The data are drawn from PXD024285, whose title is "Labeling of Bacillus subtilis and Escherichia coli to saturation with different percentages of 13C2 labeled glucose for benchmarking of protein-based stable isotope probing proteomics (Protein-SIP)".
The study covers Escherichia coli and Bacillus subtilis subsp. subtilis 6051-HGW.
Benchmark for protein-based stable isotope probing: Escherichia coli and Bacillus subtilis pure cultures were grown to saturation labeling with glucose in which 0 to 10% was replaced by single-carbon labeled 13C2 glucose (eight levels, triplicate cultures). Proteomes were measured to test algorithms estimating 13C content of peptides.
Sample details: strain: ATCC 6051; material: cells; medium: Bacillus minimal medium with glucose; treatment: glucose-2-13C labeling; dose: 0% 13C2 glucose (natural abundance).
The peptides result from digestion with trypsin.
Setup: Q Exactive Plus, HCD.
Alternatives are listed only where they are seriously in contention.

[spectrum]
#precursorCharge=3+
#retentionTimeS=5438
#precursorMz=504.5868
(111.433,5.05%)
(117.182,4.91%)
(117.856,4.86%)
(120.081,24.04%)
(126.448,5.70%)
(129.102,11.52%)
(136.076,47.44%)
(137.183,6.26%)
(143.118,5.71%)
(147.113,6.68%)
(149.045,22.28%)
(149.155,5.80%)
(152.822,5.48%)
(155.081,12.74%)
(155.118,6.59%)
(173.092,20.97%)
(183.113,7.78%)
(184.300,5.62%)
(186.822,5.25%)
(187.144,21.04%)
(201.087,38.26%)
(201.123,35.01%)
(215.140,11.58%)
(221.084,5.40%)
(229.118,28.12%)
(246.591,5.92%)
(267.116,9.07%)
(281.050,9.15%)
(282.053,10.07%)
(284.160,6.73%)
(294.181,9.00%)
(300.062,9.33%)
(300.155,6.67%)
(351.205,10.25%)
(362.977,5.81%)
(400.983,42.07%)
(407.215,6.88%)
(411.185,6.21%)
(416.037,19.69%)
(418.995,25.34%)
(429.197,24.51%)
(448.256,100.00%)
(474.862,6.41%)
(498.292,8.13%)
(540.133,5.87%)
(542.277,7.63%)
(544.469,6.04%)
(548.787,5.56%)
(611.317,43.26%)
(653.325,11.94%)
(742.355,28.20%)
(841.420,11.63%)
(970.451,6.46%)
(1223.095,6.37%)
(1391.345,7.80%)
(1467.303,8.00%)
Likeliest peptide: AEVEIEVMYPGFK 99%
Modified residues: none | Elemental formula: C70H106N14O21S | Mass error: +0.5 ppm | Explained intensity: 60%
Annotated peaks:
120.081 → Imm-F
129.102 → y1-H2O
136.076 → Imm-Y
147.113 → y1
155.081 → internal-PG
173.092 → a2
201.087 → b2
201.123 → internal-EV-CO
229.118 → internal-EV
294.181 → y2
300.155 → b3
351.205 → y3
411.185 → b4-H2O
429.197 → b4
448.256 → y4
542.277 → b5
611.317 → y5
653.325 → b6-H2O
742.355 → y6
841.420 → y7
970.451 → y8